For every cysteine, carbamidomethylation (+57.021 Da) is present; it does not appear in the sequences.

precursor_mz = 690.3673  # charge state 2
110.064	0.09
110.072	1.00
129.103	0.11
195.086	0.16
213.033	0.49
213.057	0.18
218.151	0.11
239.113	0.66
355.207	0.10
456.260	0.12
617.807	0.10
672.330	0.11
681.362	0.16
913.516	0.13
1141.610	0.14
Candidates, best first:
* HTLDKISETHAK (prob. 99%)
Mass error: -0.3 ppm
Backbone bonds with an ion: 6 of 11
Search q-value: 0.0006
Residues whose order the peaks leave open: H1-T2, L3-D4, K5-I6, S7-E8, A11-K12
Peak identities:
  110.07 immonium H
  129.10 y1-H2O
  218.15 y2
  239.11 b2
  355.21 y3
  456.26 y4
  672.33 y6
  681.36 precursor-H2O²⁺
  913.52 y8
  1141.61 y10

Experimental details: Sample from Dreissena polymorpha. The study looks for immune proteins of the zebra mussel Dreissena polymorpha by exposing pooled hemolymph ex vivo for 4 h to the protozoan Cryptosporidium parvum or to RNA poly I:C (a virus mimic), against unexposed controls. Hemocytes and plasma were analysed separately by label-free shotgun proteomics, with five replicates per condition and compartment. Digestion of the proteins employed trypsin. Measured on Q Exactive HF.